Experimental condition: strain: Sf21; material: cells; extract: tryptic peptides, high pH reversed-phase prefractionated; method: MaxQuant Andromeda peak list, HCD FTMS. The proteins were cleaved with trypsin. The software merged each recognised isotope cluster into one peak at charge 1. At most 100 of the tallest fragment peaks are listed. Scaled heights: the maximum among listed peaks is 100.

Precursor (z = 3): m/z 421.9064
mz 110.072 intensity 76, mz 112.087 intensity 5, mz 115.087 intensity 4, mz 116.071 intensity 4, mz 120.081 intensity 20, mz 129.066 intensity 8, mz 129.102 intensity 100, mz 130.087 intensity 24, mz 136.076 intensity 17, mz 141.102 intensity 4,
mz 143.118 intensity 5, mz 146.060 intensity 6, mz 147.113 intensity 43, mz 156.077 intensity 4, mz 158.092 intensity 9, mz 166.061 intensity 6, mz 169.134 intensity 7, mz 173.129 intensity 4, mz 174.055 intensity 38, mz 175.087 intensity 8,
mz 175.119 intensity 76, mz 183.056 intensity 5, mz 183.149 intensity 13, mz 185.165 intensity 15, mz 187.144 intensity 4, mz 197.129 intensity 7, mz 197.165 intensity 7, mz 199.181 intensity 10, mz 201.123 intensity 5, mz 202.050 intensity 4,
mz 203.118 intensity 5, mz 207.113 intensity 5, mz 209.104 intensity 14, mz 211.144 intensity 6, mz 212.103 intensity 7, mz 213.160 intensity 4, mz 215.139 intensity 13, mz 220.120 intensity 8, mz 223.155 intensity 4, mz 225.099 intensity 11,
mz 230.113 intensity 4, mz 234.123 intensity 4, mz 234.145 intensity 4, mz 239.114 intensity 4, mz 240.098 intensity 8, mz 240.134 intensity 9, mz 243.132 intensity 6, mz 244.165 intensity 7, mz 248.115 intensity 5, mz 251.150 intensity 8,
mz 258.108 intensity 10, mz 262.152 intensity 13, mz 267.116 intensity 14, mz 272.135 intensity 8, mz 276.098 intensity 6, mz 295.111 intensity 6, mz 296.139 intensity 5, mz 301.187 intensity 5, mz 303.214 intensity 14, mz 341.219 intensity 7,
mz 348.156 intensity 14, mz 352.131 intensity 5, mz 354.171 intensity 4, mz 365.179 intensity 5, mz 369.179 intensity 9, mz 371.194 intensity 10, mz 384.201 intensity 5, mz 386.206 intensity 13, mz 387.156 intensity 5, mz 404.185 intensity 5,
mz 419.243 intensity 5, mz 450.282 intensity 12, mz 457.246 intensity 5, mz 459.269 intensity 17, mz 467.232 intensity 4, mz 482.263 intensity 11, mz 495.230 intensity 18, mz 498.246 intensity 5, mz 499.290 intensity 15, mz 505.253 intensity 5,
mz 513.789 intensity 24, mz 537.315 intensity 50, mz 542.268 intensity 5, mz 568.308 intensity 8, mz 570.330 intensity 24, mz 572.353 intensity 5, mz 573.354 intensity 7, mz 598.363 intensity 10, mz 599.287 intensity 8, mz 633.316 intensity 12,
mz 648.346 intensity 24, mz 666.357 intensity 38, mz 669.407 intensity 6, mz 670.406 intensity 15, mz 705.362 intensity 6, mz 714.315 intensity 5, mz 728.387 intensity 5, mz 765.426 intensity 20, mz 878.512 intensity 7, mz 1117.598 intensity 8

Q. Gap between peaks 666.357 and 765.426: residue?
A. The difference is 99.069, which corresponds to valine (V), residue mass 99.068.

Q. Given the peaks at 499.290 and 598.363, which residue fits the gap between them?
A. For a gap of 99.073, the match is valine (V), with residue mass 99.068.

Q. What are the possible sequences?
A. KQEIVESFKR (near certain, 99%)

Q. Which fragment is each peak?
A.
  175.119 y1
  537.315 y4
  666.357 y5
  648.346 y5-H2O
  120.081 b2-H2O++
  765.426 y6
  499.290 b4
  303.214 y2
  386.206 b3
  450.282 y3
  482.263 b4-NH3
  371.194 QEI internal
  598.363 b5
  369.179 b3-NH3
  158.092 y1-NH3
  240.134 b2-NH3
  1117.598 y9-H2O
  568.308 y9++
  878.512 y7
  112.087 R-NH3 immonium

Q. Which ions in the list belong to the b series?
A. b3, b4 and b5.